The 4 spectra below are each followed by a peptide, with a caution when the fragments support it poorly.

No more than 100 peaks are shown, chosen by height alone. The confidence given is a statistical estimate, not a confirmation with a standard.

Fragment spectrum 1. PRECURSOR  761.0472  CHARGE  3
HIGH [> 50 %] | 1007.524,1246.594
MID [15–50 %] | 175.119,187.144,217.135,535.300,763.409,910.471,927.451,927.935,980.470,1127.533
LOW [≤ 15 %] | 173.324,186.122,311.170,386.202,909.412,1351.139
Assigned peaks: 175.119 is y1 +R | 535.300 is y4 +NVF | 763.409 is y6 +ID | 910.471 is y7 +F | 1007.524 is y8 +P | 927.451 is y16 2+ | 909.412 is b9 | 980.470 is b10 +A | 1127.533 is b11 +F | 311.170 is b3-H2O | 187.144 is a2 | 386.202 is internal TNVA
Matches: {"LTNVAVSSDAFFPFIDNVFR, carrying a sodium ion in place of a proton (+21.982 Da) at an undetermined site": "40%"}

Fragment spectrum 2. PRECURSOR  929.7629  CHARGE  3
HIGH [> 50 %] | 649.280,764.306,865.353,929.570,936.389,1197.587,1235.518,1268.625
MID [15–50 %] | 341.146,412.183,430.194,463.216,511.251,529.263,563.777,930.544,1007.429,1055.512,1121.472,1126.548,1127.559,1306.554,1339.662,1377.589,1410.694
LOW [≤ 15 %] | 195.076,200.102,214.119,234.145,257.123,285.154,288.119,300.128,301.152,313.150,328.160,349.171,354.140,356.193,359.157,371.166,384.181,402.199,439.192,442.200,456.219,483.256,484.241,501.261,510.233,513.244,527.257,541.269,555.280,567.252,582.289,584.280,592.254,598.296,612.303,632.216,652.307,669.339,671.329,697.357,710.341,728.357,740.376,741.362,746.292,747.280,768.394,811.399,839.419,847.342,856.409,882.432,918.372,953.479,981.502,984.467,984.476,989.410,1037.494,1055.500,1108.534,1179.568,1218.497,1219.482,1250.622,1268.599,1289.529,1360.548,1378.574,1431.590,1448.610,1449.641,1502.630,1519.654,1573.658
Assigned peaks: 234.145 is y2 +SK | 349.171 is y3 +D | 463.216 is y4 +N | 592.254 is y5 +E | 649.280 is y6 +G | 764.306 is y7 +N(deam) | 865.353 is y8 +T | 936.389 is y9 +A | 1007.429 is y10 +A | 1121.472 is y11 +N | 1235.518 is y12 +N | 1306.554 is y13 +A | 1377.589 is y14 +A | 1519.654 is y16 +AA | 288.119 is b3 +ETG | 359.157 is b4 +A | 430.194 is b5 +A | 529.263 is b6 +V | 728.357 is b8 +AQ | 856.409 is b9 +Q | 984.476 is b10 +Q | 1055.512 is b11 +A | 1126.548 is b12 +A | 1197.587 is b13 +A | 1268.625 is b14 +A | 1339.662 is b15 +A | 1410.694 is b16 +A | 746.292 is y7-H2O | 747.280 is y7-NH3 | 847.342 is y8-H2O | 918.372 is y9-H2O | 989.410 is y10-H2O | 1218.497 is y12-NH3 | 1289.529 is y13-NH3 | 1431.590 is y15-NH3 | 1502.630 is y16-NH3 | 341.146 is b4-H2O | 412.183 is b5-H2O | 511.251 is b6-H2O | 582.289 is b7-H2O | 710.341 is b8-H2O | 1037.494 is b11-H2O | 1108.534 is b12-H2O | 1250.622 is b14-H2O | 402.199 is a5 | 200.102 is internal AQ | 214.119 is internal AAA | 257.123 is internal QQ | 285.154 is internal AAAA | 300.128 is internal ANN | 301.152 is internal TGAA | 328.160 is internal AQQ | 371.166 is internal AANN | 456.219 is internal AQQQ | 1127.559 is b12 13C
Matches: {"ETGAAVAQQQAAAAAAAANNAATN(deam)GENDSK": "99%"}

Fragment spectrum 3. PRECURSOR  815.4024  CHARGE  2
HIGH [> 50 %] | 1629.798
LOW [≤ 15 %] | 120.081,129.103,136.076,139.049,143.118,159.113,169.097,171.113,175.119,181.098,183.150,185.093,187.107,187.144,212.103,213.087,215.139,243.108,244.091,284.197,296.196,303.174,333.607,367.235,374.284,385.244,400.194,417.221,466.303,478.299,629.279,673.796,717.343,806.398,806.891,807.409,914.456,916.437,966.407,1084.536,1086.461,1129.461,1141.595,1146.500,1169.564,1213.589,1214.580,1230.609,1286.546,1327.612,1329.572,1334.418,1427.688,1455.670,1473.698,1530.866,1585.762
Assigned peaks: 175.119 is y1 +R | 303.174 is y2 +Q | 417.221 is y3 +N | 1146.500 is y9 | 171.113 is b2 +AV | 284.197 is b3 +I | 385.244 is b4 +T | 1213.589 is b11 | 400.194 is y3-NH3 | 1129.461 is y9-NH3 | 1329.572 is y11-NH3 | 367.235 is b4-H2O | 466.303 is b5-H2O | 143.118 is a2 | 806.398 is prec-H2O 2+ | 806.891 is prec-NH3 2+ | 1629.798 is prec | 120.081 is immonium F | 136.076 is immonium Y
Matches: {"AVITVPAYFNDNQR with a sodium ion in place of a proton (+21.982 Da) (unlocalised)": "40%"}

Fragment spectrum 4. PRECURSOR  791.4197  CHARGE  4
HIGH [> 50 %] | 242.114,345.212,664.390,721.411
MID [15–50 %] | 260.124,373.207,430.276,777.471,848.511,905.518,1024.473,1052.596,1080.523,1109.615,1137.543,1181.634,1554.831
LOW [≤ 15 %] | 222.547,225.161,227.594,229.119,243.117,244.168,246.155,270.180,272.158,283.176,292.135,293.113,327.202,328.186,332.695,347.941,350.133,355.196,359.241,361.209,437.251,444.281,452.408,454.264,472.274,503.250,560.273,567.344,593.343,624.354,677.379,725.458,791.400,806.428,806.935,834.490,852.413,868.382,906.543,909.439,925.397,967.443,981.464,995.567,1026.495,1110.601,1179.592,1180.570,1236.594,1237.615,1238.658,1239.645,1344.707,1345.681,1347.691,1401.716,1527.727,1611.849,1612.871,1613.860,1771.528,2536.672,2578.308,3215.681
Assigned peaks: 246.155 is y2 +AR | 359.241 is y3 +I | 430.276 is y4 +A | 624.354 is y5 +H(cam) | 721.411 is y6 +P | 361.209 is y6 2+ | 834.490 is y7 +L | 905.518 is y8 +A | 1052.596 is y9 +F | 1109.615 is y10 +G | 1238.658 is y11 +E | 1401.716 is y12 +Y | 1611.849 is y14 +PI | 806.428 is y14 2+ | 2578.308 is y24 | 260.124 is b3 +TTG | 373.207 is b4 +I | 472.274 is b5 +V | 242.114 is b3-H2O | 355.196 is b4-H2O | 454.264 is b5-H2O | 567.344 is b6-H2O | 345.212 is a4 | 444.281 is a5 | 229.119 is internal LD | 270.180 is internal GIV | 272.158 is internal TGI | 293.113 is internal YE | 328.186 is internal VLD | 350.133 is internal YEG | 437.251 is internal VTHV | 503.250 is internal PIYE | 560.273 is internal PIYEG | 243.117 is b3-H2O 13C | 806.935 is y14 2+ 13C
Matches: {"TTGIVLDSGDGVTHVVPIYEGFALPH(cam)AIAR": "60%", "TTGIVLDSGDGVTHVVPIYE(cam)GFALPHAIAR": "5%", "TTGIVLDSGDGVTH(cam)VVPIYEGFALPHAIAR": "5%"}
The peaks do not settle the modification site.

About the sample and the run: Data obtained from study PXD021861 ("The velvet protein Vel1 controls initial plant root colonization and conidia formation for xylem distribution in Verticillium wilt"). In terms of species, the sample is from Verticillium dahliae JR2. Mycelium grown 72 h in potato dextrose medium; lysate GFP-Trap pull-down, glycine elution, chloroform-methanol precipitation, RapiGest, trypsin digestion, StageTip cleanup; nanoLC on PepMap C18 50 cm column, Q Exactive HF, HCD, label-free quantification. Proteins were proteolysed with trypsin. Instrument used: Q Exactive HF. Where isotope peaks gave a fragment's charge, it was converted to its singly charged m/z.